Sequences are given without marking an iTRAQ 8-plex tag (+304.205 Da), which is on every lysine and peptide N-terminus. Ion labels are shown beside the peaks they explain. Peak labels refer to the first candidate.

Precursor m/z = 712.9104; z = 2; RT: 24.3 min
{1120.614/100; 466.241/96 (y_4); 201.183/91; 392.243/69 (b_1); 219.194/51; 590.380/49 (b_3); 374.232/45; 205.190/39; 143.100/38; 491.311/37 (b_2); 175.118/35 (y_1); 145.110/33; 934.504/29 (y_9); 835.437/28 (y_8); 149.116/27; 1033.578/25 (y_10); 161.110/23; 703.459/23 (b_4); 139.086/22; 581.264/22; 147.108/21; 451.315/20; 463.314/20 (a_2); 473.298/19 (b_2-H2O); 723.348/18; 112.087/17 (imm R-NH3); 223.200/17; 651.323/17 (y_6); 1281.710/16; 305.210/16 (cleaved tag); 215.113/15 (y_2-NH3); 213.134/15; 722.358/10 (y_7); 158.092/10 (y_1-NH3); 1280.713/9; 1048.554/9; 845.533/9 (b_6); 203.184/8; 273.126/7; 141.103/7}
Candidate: SVVLAANSFGR - confident
Modifications: only the fixed ones | Formula: C56[13C]7H105N18[15N]O18 | Monoisotopic mass: 1423.8090 Da | Matched intensity: 45% | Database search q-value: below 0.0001 | Protein match: NAD(P) transhydrogenase, mitochondrial (A0A3Q1H1D4)

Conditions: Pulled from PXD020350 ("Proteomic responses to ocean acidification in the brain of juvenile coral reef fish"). The biological material was derived from Acanthochromis polyacanthus. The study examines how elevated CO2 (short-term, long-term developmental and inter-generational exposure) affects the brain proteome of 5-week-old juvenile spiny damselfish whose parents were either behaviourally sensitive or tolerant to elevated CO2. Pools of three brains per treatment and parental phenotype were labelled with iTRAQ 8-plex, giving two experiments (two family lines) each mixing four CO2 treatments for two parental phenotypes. Sample conditions: material: whole brain; time: juvenile, 5 weeks old; extract: protein, tryptic peptides, SCX fractionated; mixed channels: control and elevated CO2 (short-term, long-term, inter-generational) for sensitive and tolerant parental phenotypes. The protease used was trypsin. Instrument = Q Exactive HF.